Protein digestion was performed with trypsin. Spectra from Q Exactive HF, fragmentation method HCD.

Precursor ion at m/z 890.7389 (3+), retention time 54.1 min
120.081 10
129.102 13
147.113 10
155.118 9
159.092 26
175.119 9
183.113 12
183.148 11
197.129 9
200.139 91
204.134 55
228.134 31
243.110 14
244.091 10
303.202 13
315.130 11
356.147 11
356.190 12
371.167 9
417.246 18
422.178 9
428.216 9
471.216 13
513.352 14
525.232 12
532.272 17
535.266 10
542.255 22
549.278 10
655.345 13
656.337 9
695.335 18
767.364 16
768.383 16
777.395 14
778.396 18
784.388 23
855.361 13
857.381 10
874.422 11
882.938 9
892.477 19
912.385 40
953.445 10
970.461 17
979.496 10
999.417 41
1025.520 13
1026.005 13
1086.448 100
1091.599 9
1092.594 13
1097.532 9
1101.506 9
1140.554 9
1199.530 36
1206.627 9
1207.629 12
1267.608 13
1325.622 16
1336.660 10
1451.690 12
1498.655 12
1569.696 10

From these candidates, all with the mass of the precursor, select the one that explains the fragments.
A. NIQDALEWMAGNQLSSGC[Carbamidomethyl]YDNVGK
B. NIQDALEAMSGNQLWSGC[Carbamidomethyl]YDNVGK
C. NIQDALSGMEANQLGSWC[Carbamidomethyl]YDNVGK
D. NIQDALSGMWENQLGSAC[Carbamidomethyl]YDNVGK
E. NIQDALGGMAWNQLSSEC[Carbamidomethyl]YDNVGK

A: NIQDALEWMAGNQLSSGC[Carbamidomethyl]YDNVGK. Matched b and y fragment ions: 21 for A, 15 for B, 12 for C, 12 for D and 12 for E.

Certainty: near certain
Peak annotations:
147.113: y1
204.134: y2
303.202: y3
417.246: y4
532.272: y5
695.335: y6
855.361: y7
912.385: y8
999.417: y9
1086.448: y10
1199.530: y11
1498.655: y14
1569.696: y15
228.134: b2
356.190: b3
471.216: b4
542.255: b5
655.345: b6
784.388: b7
970.461: b8
1101.506: b9
129.102: y1-H2O
525.232: b5-NH3
767.364: b7-NH3
953.445: b8-NH3
200.139: a2
243.110: int NQ
244.091: int QD
315.130: int QDA
371.167: int AGNQ
428.216: int IQDA
159.092: imm(W)